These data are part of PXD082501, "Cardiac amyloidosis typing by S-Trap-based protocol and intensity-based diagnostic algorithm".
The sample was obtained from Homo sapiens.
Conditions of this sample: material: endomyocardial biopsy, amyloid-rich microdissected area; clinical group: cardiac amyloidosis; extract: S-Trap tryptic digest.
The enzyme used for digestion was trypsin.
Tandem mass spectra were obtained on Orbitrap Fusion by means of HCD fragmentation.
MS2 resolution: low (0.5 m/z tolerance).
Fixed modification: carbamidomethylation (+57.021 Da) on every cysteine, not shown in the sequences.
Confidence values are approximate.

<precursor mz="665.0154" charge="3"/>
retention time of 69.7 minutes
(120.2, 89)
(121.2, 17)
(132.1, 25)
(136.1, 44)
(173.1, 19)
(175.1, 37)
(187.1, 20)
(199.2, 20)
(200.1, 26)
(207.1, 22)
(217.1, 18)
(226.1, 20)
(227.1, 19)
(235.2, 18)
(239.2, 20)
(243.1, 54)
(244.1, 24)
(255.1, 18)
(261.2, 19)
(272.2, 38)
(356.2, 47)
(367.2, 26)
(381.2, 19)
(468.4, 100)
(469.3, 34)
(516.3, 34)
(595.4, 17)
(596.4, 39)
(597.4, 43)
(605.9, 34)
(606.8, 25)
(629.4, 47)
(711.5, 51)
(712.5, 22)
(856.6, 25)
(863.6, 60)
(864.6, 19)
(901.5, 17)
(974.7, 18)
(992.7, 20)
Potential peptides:
#1 NQLLLEFSFW[Trp->Kynurenin]NEPVPR (90%)
Intensity explained: 39%; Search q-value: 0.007; From protein: Protein NipSnap homolog 2 (NIPSNAP2, O75323); Residues: 166-181; Organism: Homo sapiens; Observed mass: 1992.024 Da
Assigned peaks:
ion	m/z
y4	468.4
Imm-F	120.2
b2	243.1
b6 or y6	711.5
b3	356.2
y5	597.4
y2	272.2
y1	175.1
y2-NH3	255.1
y7	901.5